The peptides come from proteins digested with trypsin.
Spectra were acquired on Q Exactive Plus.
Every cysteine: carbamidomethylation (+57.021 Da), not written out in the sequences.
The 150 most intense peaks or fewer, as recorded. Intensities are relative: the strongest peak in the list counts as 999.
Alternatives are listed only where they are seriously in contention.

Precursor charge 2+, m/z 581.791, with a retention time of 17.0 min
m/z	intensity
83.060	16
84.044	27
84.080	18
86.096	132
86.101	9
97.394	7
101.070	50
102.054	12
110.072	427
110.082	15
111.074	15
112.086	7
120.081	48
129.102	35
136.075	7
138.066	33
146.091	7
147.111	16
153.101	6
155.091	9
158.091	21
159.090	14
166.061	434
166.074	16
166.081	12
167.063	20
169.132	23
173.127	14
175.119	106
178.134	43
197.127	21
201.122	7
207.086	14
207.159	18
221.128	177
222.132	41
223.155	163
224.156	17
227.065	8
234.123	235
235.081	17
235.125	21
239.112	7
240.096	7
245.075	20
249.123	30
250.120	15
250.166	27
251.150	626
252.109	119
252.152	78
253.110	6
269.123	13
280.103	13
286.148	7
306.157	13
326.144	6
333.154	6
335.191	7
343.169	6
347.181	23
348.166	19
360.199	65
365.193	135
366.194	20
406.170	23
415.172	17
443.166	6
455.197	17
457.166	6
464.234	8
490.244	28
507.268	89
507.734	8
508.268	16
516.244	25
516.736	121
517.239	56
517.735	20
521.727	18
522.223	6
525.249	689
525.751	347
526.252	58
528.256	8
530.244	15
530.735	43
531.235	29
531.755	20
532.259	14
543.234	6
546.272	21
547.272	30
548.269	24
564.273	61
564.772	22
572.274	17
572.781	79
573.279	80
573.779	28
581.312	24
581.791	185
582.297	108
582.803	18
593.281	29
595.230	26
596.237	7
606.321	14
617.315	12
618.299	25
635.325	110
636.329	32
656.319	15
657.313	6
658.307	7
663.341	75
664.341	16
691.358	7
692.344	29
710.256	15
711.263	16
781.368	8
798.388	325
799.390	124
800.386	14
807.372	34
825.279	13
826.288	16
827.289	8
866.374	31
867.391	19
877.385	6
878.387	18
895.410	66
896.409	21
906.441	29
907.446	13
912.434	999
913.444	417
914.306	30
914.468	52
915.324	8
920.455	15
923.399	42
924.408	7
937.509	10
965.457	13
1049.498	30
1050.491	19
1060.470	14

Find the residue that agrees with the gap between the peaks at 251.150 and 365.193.
The gap is 114.043, which matches asparagine (N), residue mass 114.043.

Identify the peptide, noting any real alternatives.
1) IHNYQFGQR [99%]

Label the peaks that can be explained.
y1 at 175.119, y3 at 360.199, y4 at 507.268, y5 at 635.325, y6 at 798.388, y7 at 912.434, y8 at 1049.498, y8(2+) at 525.249, b2 at 251.150, b3 at 365.193, b4 at 528.256, b5 at 656.319, y1-17 at 158.091, y2-17 at 286.148, y3-17 at 343.169, y4-17 at 490.244, y5-17 at 618.299, y6-17 at 781.368, y7-17 at 895.410, y8-17(2+) at 516.736, b3-18 at 347.181, b3-17 at 348.166, a2 at 223.155, parent-18(2+) at 572.781, parent-17(2+) at 573.279, parent(2+) at 581.791, internal HN at 252.109, internal QFG at 333.154, internal NYQ at 406.170, internal HNY at 415.172, internal HNYQ at 543.234, Q-17 immonium at 84.044, L/I immonium at 86.096, Q immonium at 101.070, H immonium at 110.072, R-17 immonium at 112.086, F immonium at 120.081, Y immonium at 136.075, H immonium isotope at 111.074, a2 isotope at 224.156, b2 isotope at 252.152, internal HN isotope at 253.110, b3 isotope at 366.194, y4 isotope at 508.268, y8-17(2+) isotope at 517.239, y8(2+) isotope at 525.751, y8(2+) 2nd isotope at 526.252, parent-17(2+) isotope at 573.779, parent(2+) isotope at 582.297, parent(2+) 2nd isotope at 582.803, y5 isotope at 636.329, y6 isotope at 799.390, y7-17 isotope at 896.409, y7 isotope at 913.444

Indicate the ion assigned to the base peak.
The peak at m/z 912.434 comes from y7, that is, the last 7 residues (NYQFGQR), charge 1+.

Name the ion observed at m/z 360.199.
mz=360.199; ion=y3; description=the last 3 residues (GQR), charge 1+

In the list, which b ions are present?
b2, b3, b4 and b5.